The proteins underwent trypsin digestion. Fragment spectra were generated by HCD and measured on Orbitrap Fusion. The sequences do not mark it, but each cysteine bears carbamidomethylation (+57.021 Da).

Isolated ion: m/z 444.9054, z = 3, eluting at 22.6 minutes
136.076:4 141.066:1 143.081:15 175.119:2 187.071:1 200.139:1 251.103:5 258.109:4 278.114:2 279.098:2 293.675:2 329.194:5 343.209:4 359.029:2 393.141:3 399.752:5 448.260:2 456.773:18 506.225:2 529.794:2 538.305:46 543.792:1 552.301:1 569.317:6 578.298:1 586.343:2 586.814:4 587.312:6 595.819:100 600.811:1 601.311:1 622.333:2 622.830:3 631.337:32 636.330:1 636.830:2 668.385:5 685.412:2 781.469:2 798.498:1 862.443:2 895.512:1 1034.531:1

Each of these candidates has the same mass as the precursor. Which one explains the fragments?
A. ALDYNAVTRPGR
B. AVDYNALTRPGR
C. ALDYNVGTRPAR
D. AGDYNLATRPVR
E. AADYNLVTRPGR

Option E: AADYNLVTRPGR.

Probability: 99%
Peak labels:
* 136.076 = immonium Y
* 143.081 = b2
* 175.119 = y1
* 187.071 = int. AD
* 251.103 = int. DY-CO
* 258.109 = b3
* 278.114 = int. YN
* 279.098 = int. DY
* 293.675 = y5^2+
* 329.194 = y3
* 343.209 = y6^2+
* 393.141 = int. DYN
* 399.752 = y7^2+
* 448.260 = y8-NH3^2+
* 456.773 = y8^2+
* 506.225 = int. DYNL
* 529.794 = y9-NH3^2+
* 538.305 = y9^2+
* 569.317 = y5-NH3
* 586.343 = y5
* 586.814 = y10-H2O^2+
* 595.819 = y10^2+
* 622.333 = y11-H2O^2+
* 622.830 = y11-NH3^2+
* 631.337 = y11^2+
* 668.385 = y6-NH3
* 685.412 = y6
* 781.469 = y7-NH3
* 798.498 = y7
* 895.512 = y8-NH3